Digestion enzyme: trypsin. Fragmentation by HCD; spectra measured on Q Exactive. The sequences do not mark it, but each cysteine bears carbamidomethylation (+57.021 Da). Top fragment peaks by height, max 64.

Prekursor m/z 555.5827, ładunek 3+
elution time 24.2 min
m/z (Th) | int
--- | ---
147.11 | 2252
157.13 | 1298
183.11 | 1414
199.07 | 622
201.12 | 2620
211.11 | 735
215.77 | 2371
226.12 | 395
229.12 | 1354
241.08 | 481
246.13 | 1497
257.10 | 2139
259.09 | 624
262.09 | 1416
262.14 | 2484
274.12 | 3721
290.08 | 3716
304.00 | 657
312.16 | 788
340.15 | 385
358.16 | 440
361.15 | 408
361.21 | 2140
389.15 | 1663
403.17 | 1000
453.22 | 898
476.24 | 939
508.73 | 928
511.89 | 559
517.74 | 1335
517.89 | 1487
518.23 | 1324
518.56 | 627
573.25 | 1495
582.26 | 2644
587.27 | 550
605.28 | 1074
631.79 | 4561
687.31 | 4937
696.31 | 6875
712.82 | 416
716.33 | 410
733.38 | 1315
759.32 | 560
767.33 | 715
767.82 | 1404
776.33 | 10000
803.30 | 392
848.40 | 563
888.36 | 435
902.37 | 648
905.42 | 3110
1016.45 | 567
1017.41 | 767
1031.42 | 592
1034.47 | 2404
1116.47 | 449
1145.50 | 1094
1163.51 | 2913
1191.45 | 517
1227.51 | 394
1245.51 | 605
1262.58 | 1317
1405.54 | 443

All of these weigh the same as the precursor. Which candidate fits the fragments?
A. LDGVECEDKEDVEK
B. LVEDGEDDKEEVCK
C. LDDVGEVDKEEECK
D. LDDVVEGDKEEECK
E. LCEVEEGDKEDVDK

E, sequence LCEVEEGDKEDVDK. Matched b and y fragment ions: 3 for A, 2 for B, 3 for C, 3 for D and 19 for E.

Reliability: 0.99
Fragment annotation:
  776.33 y13^2
  696.31 y12^2
  687.31 y12-18^2
  631.79 y11^2
  274.12 b2
  290.08 internal CE
  905.42 y8
  1163.51 y10
  582.26 y10^2
  201.12 internal EV-28
  262.14 y2
  1034.47 y9
  147.11 y1
  361.21 y3
  389.15 internal CEV
  246.13 a2
  573.25 y10-18^2
  517.89 y13^3
  262.09 internal CE-28
  767.82 y13-17^2
  229.12 internal EV
  517.74 y9^2
  1262.58 y11
  733.38 y6
  1145.50 y10-18
  605.28 y5
  403.17 b3
  476.24 y4
  508.73 y9-18^2
  453.22 y8^2
  211.11 internal EV-18
  767.33 y13-18^2
  259.09 internal EE
  1016.45 y9-18
  848.40 y7
  587.27 y5-18
  241.08 internal EE-18
  358.16 internal EVE
  340.15 internal EVE-18